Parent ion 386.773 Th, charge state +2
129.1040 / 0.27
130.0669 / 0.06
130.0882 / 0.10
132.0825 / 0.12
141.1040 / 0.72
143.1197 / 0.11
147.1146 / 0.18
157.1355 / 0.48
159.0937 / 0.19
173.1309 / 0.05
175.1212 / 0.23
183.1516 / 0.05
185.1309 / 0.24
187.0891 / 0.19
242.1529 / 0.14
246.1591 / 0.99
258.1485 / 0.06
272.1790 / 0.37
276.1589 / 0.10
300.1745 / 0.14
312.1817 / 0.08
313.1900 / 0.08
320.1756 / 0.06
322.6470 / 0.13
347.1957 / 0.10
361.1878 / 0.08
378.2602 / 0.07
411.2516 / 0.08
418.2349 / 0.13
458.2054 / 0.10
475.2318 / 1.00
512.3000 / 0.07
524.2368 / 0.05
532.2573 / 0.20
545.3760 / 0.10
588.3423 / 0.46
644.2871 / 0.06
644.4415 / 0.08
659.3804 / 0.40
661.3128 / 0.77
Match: KVTIAIK (0.85) / something unlisted (0.15)
Modified residues: none | Calculated mass: 771.5218 Da | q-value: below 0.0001 | Stretches of unproven order: T3-I6
Marked peaks:
129.1040: y1-H2O
147.1146: y1
545.3760: y5
130.0882: y1-NH3
644.4415: y6
378.2602: precursor-NH3^2+

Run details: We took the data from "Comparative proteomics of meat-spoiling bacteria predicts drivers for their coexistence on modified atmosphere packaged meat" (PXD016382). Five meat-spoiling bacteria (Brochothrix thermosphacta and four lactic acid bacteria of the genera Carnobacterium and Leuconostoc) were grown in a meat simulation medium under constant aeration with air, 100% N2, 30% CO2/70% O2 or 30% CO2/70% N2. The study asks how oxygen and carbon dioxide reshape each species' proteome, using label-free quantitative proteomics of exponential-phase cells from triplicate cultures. Sample conditions: material: bacterial cells; medium: meat simulation medium; time: exponential growth phase. The peptides come from proteins digested with trypsin. Instrument: Q Exactive HF-X; fragmentation: HCD.